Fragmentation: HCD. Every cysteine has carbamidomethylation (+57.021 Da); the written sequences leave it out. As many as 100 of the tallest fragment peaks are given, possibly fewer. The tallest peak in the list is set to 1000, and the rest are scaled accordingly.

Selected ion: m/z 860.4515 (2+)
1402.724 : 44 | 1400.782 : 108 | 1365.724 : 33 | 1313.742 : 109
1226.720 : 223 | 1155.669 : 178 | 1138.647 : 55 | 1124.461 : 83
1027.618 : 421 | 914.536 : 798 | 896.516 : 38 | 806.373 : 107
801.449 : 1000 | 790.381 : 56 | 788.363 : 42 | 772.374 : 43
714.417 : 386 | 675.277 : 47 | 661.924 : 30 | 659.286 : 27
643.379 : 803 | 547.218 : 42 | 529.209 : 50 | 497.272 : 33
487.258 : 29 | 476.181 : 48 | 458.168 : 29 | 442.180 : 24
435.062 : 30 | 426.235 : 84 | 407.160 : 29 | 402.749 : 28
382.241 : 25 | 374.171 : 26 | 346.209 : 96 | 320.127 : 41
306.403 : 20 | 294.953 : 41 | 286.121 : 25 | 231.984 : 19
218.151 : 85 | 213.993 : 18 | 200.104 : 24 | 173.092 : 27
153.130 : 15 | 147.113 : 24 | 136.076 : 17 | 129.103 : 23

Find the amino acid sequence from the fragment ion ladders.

Precursor m/z 860.4515, charge 2+, neutral mass 1718.888 Da.

The y ions, taken from the C-terminus, build up from water plus a proton (19.018):
y1 147.113: +128.095 = K
y2 218.151: +71.038 = A
y3 346.209: +128.058 = Q
y 643.379: +297.170 = a gap (residues unknown)
y 714.417: +71.038 = A
y 801.449: +87.032 = S
y 914.536: +113.087 = L/I
y 1027.618: +113.082 = L/I
y 1155.669: +128.051 = Q
y 1226.720: +71.051 = A
y 1313.742: +87.022 = S
y 1400.782: +87.040 = S
From the final y ion to the whole peptide (MH+): 319.11 = a gap (residues unknown)

With a proton (1.007) as the starting point, the b ladder from the N-terminus reads:
b2 173.092: +172.085 = tentatively A + T, order unknown
b3 320.127: +147.035 = M(+15.99)
b4 407.160: +87.033 = S
b 806.373: +399.213 = a gap (residues unknown)

These steps get as far as [gap 172.085]M[Oxidation]SSAQLLSA[gap 297.170]QAK, leaving the gaps open. I and L are not distinguished.

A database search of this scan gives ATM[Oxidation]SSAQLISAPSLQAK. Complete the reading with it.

Gap 172.085 -> AT (172.085)
Gap 297.170 -> PSL (297.169)
The whole peptide comes to 1718.887 Da, against 1718.888 measured.

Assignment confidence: 99%
Peak assignments: y1 (147.113); y2 (218.151); y3 (346.209); y6 (643.379); y7 (714.417); y8 (801.449); y9 (914.536); y10 (1027.618); y11 (1155.669); y12 (1226.720); y13 (1313.742); y14 (1400.782); b2 (173.092); b3 (320.127); b4 (407.160); b8 (806.373); y1-H2O (129.103); y9-H2O (896.516); y11-NH3 (1138.647); b5-H2O (476.181); b6-H2O (547.218); b7-H2O (675.277); b8-H2O (788.363); AQ internal (200.104); SSAQ internal (374.171); PSLQ internal (426.235); PSLQA internal (497.272)